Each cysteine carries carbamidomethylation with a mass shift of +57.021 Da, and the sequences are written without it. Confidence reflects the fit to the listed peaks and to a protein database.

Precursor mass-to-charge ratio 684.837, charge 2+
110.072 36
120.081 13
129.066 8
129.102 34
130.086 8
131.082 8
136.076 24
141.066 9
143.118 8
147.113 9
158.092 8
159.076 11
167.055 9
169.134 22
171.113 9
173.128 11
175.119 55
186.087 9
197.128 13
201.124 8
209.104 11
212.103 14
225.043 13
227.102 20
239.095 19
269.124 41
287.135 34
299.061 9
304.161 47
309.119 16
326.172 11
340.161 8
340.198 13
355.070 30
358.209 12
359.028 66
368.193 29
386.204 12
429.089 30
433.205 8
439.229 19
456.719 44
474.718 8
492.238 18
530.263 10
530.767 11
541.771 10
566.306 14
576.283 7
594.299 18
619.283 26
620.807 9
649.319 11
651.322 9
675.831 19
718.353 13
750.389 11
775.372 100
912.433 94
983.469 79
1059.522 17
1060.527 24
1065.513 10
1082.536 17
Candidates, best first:
1) AGGTVAHGVWEER, very strong
Modified residues: none
Molecular formula: C59H89N19O19
Calculated mass: 1367.6582 Da
Share of listed intensity explained: 67%
Bonds covered: 12 of 12
Observed mass: 1367.659 Da
Cleavage: one end was not made by the enzyme
Order taken from the database: none
Ions assigned:
  110.072 imm. H
  129.066 b(2)
  131.082 int. GT-CO
  141.066 int. GT-H2O
  143.118 int. VA-CO
  158.092 a(3)
  159.076 int. GT
  171.113 int. VA
  173.128 int. TV-CO
  175.119 y(1)
  186.087 b(3)
  201.124 int. TV
  209.104 int. AH
  269.124 b(4)-H2O
  287.135 b(4)
  304.161 y(2)
  358.209 a(5)
  368.193 b(5)-H2O
  386.204 b(5)
  433.205 y(3)
  439.229 b(6)-H2O
  456.719 y(7)++
  492.238 y(8)++
  541.771 y(9)++
  566.306 a(7)
  576.283 b(7)-H2O
  594.299 b(7)
  619.283 y(4)
  620.807 y(11)++
  649.319 y(12)++
  651.322 b(8)
  675.831 parent-H2O++
  718.353 y(5)
  750.389 b(9)
  775.372 y(6)
  912.433 y(7)
  983.469 y(8)
  1065.513 b(11)
  1082.536 y(9)

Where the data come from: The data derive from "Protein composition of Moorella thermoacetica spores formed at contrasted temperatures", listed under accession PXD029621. The material is from Moorella thermoacetica ATCC 39073. Enzyme used for proteolysis: trypsin. Fragment spectra were generated by HCD and measured on Exactive Plus.